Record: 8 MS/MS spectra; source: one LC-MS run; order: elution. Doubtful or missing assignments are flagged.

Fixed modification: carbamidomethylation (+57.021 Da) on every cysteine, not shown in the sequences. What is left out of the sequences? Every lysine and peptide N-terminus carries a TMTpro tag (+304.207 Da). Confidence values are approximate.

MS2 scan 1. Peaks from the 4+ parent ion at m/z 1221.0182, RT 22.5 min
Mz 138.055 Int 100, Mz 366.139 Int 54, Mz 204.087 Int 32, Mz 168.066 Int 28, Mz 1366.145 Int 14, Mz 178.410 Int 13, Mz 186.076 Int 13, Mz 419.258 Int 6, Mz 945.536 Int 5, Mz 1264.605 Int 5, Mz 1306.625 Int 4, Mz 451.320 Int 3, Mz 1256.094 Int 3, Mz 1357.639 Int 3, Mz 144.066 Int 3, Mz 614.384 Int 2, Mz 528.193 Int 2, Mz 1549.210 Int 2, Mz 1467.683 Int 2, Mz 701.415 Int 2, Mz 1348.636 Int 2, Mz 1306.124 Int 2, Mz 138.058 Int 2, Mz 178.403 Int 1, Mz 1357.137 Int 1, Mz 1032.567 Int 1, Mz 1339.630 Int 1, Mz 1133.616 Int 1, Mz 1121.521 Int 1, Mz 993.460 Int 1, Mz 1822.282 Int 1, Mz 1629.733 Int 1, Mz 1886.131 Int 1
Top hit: NPCTSEQN[+2352.8460]CTSPFSYK
How sure: probable
Other candidates: none found
Source protein: Integrin beta-1 (ITGB1, P05556)
Peak assignments: [(451.320, "y1"), (614.384, "y2"), (701.415, "y3"), (945.536, "y5"), (1032.567, "y6"), (1133.616, "y7"), (419.258, "b1"), (993.460, "b6"), (1121.521, "b7"), (138.055, "ox HexNAc fragment"), (144.066, "ox HexNAc fragment"), (168.066, "ox HexNAc-2H2O"), (186.076, "ox HexNAc-H2O"), (204.087, "ox HexNAc"), (366.139, "ox HexHexNAc"), (528.193, "ox Hex2HexNAc"), (1264.605, "Y0^2"), (1366.145, "Y1^2"), (1467.683, "Y2^2"), (1629.733, "Y4^2")]

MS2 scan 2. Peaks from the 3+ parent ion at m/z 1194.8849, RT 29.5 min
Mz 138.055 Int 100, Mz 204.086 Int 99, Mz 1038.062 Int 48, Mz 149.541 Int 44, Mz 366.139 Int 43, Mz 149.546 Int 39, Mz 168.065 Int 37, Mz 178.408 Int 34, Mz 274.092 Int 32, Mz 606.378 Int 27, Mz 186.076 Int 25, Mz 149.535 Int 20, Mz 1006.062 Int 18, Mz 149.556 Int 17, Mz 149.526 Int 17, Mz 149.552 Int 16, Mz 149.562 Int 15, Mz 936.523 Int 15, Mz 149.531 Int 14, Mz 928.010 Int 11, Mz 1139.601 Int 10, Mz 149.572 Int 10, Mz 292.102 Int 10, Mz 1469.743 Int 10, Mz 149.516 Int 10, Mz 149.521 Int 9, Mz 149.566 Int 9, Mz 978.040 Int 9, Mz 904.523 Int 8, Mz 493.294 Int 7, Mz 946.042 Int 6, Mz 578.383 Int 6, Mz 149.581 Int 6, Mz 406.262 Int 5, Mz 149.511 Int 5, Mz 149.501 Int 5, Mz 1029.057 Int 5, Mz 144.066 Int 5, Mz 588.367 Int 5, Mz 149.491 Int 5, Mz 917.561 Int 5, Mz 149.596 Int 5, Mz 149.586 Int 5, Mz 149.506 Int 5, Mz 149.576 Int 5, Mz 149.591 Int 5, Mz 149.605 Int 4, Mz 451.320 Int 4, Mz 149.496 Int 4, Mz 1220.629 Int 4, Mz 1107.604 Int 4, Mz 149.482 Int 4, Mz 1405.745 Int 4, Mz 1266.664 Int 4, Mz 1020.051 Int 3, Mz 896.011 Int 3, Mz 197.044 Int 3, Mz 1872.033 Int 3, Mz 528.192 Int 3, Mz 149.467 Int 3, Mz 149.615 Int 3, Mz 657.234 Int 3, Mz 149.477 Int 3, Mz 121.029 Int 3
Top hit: TSIPTINM[+15.9949]EN[+1710.5977]K
How sure: probable
Other candidates: none found
Source protein: Integrin alpha-3 (ITGA3, P26006)
Peak assignments: [(451.320, "y1"), (1266.664, "y8"), (406.262, "b1"), (493.294, "b2"), (606.378, "b3"), (917.561, "b6"), (588.367, "b3-H2O"), (578.383, "a3"), (138.055, "ox HexNAc fragment"), (144.066, "ox HexNAc fragment"), (168.065, "ox HexNAc-2H2O"), (186.076, "ox HexNAc-H2O"), (204.086, "ox HexNAc"), (274.092, "ox NeuAc-H2O"), (292.102, "ox NeuAc"), (366.139, "ox HexHexNAc"), (528.192, "ox Hex2HexNAc"), (657.234, "ox HexHexNAcNeuAc"), (936.523, "Y0^2"), (1038.062, "Y1^2"), (1139.601, "Y2^2"), (1220.629, "Y3^2"), (1872.033, "Y0")]

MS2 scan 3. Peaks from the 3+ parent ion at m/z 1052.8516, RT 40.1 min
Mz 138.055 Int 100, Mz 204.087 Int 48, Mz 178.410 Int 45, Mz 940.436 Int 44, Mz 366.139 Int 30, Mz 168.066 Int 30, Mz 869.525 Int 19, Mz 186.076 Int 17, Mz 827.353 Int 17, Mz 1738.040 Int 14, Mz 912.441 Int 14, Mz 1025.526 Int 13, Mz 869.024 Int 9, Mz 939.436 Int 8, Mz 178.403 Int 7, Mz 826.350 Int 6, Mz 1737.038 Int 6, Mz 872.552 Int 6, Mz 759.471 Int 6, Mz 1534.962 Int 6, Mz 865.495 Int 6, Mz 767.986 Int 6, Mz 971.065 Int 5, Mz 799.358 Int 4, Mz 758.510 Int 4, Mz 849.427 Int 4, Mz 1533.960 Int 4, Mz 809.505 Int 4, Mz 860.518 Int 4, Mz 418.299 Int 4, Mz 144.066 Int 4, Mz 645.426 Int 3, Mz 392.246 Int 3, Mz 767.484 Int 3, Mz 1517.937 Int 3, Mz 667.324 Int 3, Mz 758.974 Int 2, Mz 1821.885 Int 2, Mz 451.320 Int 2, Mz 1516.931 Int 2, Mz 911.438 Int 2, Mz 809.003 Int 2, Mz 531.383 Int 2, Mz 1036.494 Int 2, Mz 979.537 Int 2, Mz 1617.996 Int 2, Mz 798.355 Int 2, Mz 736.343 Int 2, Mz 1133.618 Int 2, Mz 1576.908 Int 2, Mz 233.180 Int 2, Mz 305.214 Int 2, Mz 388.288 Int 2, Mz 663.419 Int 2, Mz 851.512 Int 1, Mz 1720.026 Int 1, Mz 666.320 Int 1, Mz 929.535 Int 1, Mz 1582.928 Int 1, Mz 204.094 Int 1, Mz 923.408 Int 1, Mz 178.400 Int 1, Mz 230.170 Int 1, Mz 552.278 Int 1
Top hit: LLNINPN[+1622.5816]K
How sure: probable
Other candidates: none found
Source protein: Lysosome-associated membrane glycoprotein 1 (LAMP1, P11279)
Peak assignments: [(451.320, "y1"), (418.299, "b1"), (531.383, "b2"), (645.426, "b3"), (758.510, "b4"), (872.552, "b5"), (138.055, "ox HexNAc fragment"), (144.066, "ox HexNAc fragment"), (168.066, "ox HexNAc-2H2O"), (186.076, "ox HexNAc-H2O"), (204.087, "ox HexNAc"), (366.139, "ox HexHexNAc"), (767.484, "Y0^2"), (869.024, "Y1^2"), (1533.960, "Y0"), (1737.038, "Y1"), (305.214, "whole tag"), (1534.962, "Y0 M+1")]

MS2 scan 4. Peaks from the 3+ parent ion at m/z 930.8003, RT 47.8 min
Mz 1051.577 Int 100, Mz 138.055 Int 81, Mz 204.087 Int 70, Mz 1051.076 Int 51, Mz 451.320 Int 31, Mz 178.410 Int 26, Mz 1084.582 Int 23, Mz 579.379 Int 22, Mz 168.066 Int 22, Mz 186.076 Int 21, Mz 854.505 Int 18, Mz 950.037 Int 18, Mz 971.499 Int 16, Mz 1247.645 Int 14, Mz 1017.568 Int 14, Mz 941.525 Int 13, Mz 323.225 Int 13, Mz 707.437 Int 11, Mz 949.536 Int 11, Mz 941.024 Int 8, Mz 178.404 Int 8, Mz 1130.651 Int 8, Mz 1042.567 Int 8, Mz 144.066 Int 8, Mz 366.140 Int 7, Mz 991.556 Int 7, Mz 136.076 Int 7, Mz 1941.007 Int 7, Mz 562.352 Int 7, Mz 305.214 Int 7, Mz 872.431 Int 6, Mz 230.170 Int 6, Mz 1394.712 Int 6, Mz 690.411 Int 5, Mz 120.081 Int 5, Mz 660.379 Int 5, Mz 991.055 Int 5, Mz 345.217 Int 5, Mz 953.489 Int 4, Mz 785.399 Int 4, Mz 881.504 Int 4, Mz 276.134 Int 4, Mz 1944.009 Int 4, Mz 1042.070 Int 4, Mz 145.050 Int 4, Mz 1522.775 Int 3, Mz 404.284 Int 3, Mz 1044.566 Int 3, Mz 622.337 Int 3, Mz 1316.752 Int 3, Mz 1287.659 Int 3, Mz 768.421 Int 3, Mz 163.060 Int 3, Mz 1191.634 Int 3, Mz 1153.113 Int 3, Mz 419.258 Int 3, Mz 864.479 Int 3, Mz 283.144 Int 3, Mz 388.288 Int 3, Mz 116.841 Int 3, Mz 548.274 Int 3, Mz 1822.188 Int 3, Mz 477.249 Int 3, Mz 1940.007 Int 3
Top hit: N[+892.3172]YSVLYFQQK
How sure: probable
Other candidates: none found
Source protein: Lysosomal Pro-X carboxypeptidase (PRCP, P42785)
Peak assignments: [(451.320, "y1"), (579.379, "y2"), (707.437, "y3"), (854.505, "y4"), (1017.568, "y5"), (1130.651, "y6"), (1316.752, "y8"), (419.258, "b1"), (768.421, "b4"), (881.504, "b5"), (1044.566, "b6"), (1191.634, "b7"), (562.352, "y2-NH3"), (690.411, "y3-NH3"), (864.479, "b5-NH3"), (138.055, "ox HexNAc fragment"), (144.066, "ox HexNAc fragment"), (168.066, "ox HexNAc-2H2O"), (186.076, "ox HexNAc-H2O"), (204.087, "ox HexNAc"), (366.140, "ox HexHexNAc"), (949.536, "Y0^2"), (1051.076, "Y1^2"), (276.134, "int. FQ"), (120.081, "imm(F)"), (136.076, "imm(Y)"), (305.214, "whole tag"), (950.037, "Y0^2 M+1"), (1051.577, "Y1^2 M+1")]

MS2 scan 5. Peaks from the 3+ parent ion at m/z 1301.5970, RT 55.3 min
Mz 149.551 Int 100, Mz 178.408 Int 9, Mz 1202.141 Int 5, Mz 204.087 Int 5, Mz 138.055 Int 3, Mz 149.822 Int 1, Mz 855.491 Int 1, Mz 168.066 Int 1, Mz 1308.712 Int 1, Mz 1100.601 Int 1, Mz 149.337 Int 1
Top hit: unidentified

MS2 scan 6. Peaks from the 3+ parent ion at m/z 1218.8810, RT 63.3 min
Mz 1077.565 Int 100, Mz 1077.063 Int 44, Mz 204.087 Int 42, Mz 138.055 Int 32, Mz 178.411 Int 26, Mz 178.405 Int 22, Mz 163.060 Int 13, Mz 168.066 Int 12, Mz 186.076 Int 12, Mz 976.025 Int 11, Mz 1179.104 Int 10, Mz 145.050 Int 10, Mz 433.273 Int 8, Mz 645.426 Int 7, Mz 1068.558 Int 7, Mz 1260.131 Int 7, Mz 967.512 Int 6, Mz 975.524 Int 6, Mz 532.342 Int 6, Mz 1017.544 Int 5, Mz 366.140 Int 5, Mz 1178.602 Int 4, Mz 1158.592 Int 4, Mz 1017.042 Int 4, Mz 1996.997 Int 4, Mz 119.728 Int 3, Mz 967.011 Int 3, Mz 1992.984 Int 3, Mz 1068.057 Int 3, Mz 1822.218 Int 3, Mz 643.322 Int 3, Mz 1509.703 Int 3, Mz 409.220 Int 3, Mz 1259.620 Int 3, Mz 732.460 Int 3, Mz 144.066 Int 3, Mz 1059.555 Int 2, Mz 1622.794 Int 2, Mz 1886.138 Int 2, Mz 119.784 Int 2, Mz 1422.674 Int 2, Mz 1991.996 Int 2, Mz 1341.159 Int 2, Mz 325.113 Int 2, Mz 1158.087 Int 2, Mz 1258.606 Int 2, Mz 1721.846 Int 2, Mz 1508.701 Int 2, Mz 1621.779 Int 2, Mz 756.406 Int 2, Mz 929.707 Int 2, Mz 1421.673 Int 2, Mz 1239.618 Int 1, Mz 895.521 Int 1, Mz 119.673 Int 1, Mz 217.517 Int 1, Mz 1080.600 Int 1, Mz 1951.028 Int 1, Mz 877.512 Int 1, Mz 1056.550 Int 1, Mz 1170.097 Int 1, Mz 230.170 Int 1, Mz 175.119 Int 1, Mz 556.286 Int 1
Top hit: QVLSYGQN[+1702.5813]LSFSFR via the M+2 peak
How sure: probable
Other candidates: none found
Source protein: Laminin subunit gamma-1 (LAMC1, P11047)
Peak assignments: [(175.119, "y1"), (409.220, "y3"), (556.286, "y4"), (643.322, "y5"), (756.406, "y6"), (433.273, "b1"), (532.342, "b2"), (645.426, "b3"), (732.460, "b4"), (895.521, "b5"), (1080.600, "b7"), (877.512, "b5-H2O"), (138.055, "ox HexNAc fragment"), (144.066, "ox HexNAc fragment"), (168.066, "ox HexNAc-2H2O"), (186.076, "ox HexNAc-H2O"), (204.087, "ox HexNAc"), (366.140, "ox HexHexNAc"), (975.524, "Y0^2"), (1077.063, "Y1^2"), (1178.602, "Y2^2"), (1259.620, "Y3^2"), (1421.673, "Y5^2"), (976.025, "Y0^2 M+1"), (1077.565, "Y1^2 M+1"), (1179.104, "Y2^2 M+1"), (1260.131, "Y3^2 M+1")]

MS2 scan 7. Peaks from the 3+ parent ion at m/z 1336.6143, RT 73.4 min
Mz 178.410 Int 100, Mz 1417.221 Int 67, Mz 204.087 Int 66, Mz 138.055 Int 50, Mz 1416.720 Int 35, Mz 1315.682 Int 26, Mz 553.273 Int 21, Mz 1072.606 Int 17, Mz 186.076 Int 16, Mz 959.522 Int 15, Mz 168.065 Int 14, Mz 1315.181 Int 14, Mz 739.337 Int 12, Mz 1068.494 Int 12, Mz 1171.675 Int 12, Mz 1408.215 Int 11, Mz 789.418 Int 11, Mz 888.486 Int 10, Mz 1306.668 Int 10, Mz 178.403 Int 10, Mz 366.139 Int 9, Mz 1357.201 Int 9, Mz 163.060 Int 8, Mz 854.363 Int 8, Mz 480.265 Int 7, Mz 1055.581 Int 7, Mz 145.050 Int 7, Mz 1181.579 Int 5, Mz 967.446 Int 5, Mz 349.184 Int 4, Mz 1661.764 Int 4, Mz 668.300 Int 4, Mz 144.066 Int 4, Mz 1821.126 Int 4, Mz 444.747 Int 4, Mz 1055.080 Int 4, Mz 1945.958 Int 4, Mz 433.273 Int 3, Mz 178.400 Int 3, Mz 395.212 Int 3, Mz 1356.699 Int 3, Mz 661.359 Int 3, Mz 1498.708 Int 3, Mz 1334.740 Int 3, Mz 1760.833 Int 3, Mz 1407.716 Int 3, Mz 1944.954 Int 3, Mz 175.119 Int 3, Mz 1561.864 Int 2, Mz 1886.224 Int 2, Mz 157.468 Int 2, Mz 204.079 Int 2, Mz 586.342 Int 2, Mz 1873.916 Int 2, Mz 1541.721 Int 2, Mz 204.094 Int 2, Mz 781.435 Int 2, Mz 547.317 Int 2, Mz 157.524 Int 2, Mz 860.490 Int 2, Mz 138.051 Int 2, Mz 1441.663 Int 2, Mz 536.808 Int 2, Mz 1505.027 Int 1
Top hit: QNNQVAIVYN[+1378.4757]ITLDADGFSSR
How sure: probable
Other candidates: none found
Source protein: Integrin alpha-2 (ITGA2, P17301)
Peak assignments: [(175.119, "y1"), (349.184, "y3"), (553.273, "y5"), (668.300, "y6"), (739.337, "y7"), (854.363, "y8"), (967.446, "y9"), (1068.494, "y10"), (1181.579, "y11"), (433.273, "b1"), (547.317, "b2"), (661.359, "b3"), (789.418, "b4"), (888.486, "b5"), (959.522, "b6"), (1072.606, "b7"), (1171.675, "b8"), (1334.740, "b9"), (1561.864, "b11"), (1441.663, "y13-NH3"), (1055.581, "b7-NH3"), (860.490, "a5"), (138.055, "ox HexNAc fragment"), (144.066, "ox HexNAc fragment"), (168.065, "ox HexNAc-2H2O"), (186.076, "ox HexNAc-H2O"), (204.087, "ox HexNAc"), (366.139, "ox HexHexNAc"), (1315.181, "Y0^2"), (1416.720, "Y1^2"), (1315.682, "Y0^2 M+1"), (1417.221, "Y1^2 M+1")]

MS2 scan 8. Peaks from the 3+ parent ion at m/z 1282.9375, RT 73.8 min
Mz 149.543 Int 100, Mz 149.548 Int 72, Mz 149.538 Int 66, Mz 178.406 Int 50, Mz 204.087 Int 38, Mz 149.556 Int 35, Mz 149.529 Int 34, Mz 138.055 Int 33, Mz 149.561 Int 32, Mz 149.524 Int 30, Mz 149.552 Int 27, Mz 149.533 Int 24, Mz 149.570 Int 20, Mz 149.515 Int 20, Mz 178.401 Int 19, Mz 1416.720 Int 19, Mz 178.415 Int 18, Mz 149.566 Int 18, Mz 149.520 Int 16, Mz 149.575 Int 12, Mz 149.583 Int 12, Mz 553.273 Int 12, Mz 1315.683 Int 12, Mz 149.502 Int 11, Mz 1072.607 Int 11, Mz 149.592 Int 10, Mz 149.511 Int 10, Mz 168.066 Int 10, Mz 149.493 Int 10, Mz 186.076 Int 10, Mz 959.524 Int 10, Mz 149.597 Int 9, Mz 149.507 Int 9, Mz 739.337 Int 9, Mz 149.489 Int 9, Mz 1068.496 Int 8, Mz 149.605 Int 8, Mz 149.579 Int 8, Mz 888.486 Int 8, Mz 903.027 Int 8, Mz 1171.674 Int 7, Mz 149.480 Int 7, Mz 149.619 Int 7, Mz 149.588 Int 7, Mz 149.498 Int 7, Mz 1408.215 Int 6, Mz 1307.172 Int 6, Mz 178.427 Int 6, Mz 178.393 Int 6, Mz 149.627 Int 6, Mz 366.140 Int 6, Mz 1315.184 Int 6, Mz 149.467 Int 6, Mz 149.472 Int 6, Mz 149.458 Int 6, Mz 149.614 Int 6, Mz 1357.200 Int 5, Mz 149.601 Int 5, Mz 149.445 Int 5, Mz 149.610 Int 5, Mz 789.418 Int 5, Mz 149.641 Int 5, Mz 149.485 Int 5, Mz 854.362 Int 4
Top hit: QNNQVAIVYN[+1216.4229]ITLDADGFSSR via the M+1 peak
How sure: probable
Other candidates: none found
Source protein: Integrin alpha-2 (ITGA2, P17301)
Peak assignments: [(553.273, "y5"), (739.337, "y7"), (854.362, "y8"), (1068.496, "y10"), (789.418, "b4"), (888.486, "b5"), (959.524, "b6"), (1072.607, "b7"), (1171.674, "b8"), (138.055, "ox HexNAc fragment"), (168.066, "ox HexNAc-2H2O"), (186.076, "ox HexNAc-H2O"), (204.087, "ox HexNAc"), (366.140, "ox HexHexNAc"), (1315.184, "Y0^2"), (1416.720, "Y1^2"), (1315.683, "Y0^2 M+1")]

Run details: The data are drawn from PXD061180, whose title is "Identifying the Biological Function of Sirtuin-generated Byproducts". Source organism: Homo sapiens. Digestion: trypsin. For these measurements the instrument was Orbitrap Fusion Lumos and fragmentation was done by HCD.